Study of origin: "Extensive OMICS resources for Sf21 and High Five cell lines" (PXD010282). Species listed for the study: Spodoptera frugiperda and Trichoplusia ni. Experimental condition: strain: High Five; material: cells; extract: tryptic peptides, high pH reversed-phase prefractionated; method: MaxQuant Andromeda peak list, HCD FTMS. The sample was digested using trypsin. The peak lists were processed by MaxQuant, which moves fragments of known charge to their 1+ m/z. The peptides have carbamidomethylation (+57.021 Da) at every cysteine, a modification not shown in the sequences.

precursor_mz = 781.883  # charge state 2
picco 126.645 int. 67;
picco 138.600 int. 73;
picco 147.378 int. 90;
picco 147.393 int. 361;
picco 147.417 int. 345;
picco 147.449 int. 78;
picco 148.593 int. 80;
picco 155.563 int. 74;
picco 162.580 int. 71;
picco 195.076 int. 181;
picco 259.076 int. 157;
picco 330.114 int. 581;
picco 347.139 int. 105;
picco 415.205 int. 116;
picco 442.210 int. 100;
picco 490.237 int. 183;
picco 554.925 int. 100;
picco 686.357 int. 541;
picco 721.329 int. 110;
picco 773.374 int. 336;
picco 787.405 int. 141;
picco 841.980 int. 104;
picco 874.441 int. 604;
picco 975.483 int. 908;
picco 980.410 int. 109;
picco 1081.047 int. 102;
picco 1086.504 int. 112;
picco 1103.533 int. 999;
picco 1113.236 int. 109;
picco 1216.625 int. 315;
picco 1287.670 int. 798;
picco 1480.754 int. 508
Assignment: QM[Oxidation]ALQTSTPVSNNR
Conf.: very high
Next best: none found
Mods: oxidation on M2
Molecular formula: C62H107N21O24S
Monoisotopic mass: 1561.7519 Da
Cleavages seen: 8 of 13
Source protein: Endoplasmic reticulum junction formation protein lunapark (LOC113504342, A0A7E5WNT7)
Location: 180-193
Measured neutral mass: 1561.751 Da
Fragment ions: b2-NH3 = 259.08, b3-NH3 = 330.11, b3 = 347.14, b4-H2O = 442.21, y4 = 490.24, y6 = 686.36, prec-NH3²⁺ = 773.37, y7 = 787.41, y8 = 874.44, y9 = 975.48, y10 = 1103.53, y11 = 1216.63, y12 = 1287.67